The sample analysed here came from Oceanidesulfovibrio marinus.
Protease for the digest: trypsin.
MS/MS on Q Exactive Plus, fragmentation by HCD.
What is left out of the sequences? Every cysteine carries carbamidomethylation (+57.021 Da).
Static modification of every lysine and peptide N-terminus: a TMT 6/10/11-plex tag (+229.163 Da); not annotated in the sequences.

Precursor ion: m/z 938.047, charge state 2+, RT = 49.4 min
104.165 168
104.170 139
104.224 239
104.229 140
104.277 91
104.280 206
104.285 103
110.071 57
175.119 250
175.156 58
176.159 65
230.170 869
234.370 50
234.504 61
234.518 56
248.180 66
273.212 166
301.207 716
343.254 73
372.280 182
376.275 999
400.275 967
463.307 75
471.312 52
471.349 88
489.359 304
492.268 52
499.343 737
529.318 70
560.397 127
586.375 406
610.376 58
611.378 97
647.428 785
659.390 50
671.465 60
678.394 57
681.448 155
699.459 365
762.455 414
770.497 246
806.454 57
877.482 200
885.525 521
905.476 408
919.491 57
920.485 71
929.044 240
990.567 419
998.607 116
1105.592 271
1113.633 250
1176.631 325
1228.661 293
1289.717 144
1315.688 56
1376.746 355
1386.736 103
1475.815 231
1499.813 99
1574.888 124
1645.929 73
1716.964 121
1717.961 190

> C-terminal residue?
That is lysine (K).

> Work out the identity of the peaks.
cleaved tag at 230.170, a1 at 273.212, b1 at 301.207, a2 at 372.280, y1 at 376.275, b2 at 400.275, a3 at 471.349, y2 at 489.359, b3 at 499.343, y3 at 560.397, b4 at 586.375, y4 at 647.428, a5 at 671.465, b5-18 at 681.448, b5 at 699.459, y5 at 762.455, b6 at 770.497, y6 at 877.482, b7 at 885.525, precursor-18^2 at 929.044, y7 at 990.567, b8 at 998.607, y8 at 1105.592, b9 at 1113.633, y9 at 1176.631, b10 at 1228.661, y10 at 1289.717, b11 at 1315.688, y11 at 1376.746, b12 at 1386.736, y12 at 1475.815, b13 at 1499.813, y13 at 1574.888

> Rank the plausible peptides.
  AVVSLADLDDSALK (very strong, 99%)

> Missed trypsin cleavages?
No site was missed.

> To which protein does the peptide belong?
cysteine synthase (E8L03_09290, A0ABX6NFW0), residues 371 to 384; it is shared, with other genes numbering 1.